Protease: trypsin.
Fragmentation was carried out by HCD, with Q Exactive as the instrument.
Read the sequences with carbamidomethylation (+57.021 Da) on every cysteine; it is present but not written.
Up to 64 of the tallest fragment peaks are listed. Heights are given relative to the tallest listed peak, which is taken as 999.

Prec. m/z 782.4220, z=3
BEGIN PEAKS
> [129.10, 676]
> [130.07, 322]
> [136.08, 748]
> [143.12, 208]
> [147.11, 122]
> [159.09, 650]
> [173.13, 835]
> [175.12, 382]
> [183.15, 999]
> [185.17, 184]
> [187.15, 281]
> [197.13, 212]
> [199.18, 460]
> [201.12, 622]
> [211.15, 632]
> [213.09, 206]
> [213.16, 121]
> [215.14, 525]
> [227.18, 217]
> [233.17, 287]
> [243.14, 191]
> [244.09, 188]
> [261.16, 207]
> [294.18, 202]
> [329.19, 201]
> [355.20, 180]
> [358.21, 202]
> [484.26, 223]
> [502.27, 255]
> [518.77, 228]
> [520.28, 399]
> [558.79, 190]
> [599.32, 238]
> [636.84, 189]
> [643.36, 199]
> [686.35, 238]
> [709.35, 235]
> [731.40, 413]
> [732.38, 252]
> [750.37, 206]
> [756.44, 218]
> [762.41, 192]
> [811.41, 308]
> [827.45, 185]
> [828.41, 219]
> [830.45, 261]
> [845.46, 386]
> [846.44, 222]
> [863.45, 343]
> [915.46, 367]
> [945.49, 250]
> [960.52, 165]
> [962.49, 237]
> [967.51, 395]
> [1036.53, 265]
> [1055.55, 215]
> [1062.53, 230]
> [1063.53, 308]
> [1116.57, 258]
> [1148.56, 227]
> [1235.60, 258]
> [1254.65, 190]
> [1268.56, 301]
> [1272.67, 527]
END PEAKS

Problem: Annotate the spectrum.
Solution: y6 at 599.32, y7 +S at 686.35, y9 +TQ at 915.46, y10 +F at 1062.53, y12 +PL at 1272.67, y12++ at 636.84, b2 +LT at 215.14, b5 +SAF at 520.28, b7 +IE at 762.41, b8 +T at 863.45, b9 +P at 960.52, y2-H2O at 201.12, y12-H2O at 1254.65, b2-H2O at 197.13, b4-H2O at 355.20, b5-H2O at 502.27, b8-H2O at 845.46, b18-NH3++ at 962.49, b20-NH3++ at 1055.55, a2 at 187.15

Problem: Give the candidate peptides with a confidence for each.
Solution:
- LTSAFIETPIPLFTQSHGVSLS | secure

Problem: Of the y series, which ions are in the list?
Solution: y6, y7, y9, y10 and y12.

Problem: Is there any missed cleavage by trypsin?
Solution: No site was missed.

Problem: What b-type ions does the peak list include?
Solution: b2, b5, b7, b8 and b9.